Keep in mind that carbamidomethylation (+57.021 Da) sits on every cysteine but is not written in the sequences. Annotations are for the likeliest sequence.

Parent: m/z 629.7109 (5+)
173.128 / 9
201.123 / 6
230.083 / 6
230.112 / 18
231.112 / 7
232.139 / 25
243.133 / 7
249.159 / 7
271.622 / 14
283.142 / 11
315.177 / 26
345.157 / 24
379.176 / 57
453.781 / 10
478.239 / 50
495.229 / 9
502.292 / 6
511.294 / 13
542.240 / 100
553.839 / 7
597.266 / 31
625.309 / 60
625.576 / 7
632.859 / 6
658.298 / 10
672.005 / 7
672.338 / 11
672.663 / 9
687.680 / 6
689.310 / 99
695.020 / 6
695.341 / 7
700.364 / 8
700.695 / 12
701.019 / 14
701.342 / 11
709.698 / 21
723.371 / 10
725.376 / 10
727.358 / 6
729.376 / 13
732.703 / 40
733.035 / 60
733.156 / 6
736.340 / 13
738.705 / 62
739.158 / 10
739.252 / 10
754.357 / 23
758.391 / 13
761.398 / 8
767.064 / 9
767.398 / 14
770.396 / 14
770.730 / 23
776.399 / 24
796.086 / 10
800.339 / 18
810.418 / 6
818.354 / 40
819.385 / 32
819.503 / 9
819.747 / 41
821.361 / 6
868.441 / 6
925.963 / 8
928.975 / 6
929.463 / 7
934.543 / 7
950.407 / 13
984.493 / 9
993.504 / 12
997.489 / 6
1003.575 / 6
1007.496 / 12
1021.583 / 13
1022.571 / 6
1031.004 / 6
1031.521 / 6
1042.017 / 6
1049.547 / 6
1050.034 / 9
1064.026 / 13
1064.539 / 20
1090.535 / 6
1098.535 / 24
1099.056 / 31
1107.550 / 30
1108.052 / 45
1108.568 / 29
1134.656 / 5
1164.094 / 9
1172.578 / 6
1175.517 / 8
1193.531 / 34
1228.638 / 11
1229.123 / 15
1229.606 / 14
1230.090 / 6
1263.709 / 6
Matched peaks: 173.128: LS-CO internal, 201.123: LS internal, 230.112: b2, 232.139: y2, 243.133: LE internal, 271.622: y4 2+, 315.177: y3-CH4SO, 345.157: y5 2+, 379.176: y3, 478.239: y4-CH4SO, 495.229: b4, 542.240: y4, 597.266: b9 2+, 625.309: y5-CH4SO, 658.298: b5, 672.005: b15 3+, 672.338: b15 3+ isotope, 689.310: y5, 709.698: b16 3+, 738.705: b17 3+, 754.357: y6-CH4SO, 776.399: b18 3+, 800.339: y6-H2O, 818.354: y6, 821.361: b6, 868.441: b20 3+, 925.963: b14 2+, 950.407: b7, 1007.496: b15 2+, 1064.026: b16 2+, 1098.535: b17-H2O 2+, 1099.056: b17-NH3 2+, 1107.550: b17 2+, 1108.052: b17 2+ isotope, 1164.094: b18 2+, 1175.517: b9-H2O, 1193.531: b9, 1228.638: b19 2+
Possible peptides:
1. TQQHYYEKDPKRIYYLSLEFYM(+15.99)GR (very high, 99%)
Modifications: oxidation on M22; Share of listed intensity explained: 58%; Bond coverage: 15 of 23; Residues the ladder does not order: T1-Q2, Q3-H4, K8-D9, P10-Y14, G23-R24

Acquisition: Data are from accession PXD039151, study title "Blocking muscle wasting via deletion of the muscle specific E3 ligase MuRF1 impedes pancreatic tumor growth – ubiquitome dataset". Species: Mus musculus. Conditions of this sample: material: tibialis anterior muscle (pooled); extract: diGly (K-ε-GG) ubiquitin remnant peptide enrichment. The digest was prepared with trypsin. Mass spectrometer Orbitrap Fusion Lumos, fragmentation HCD.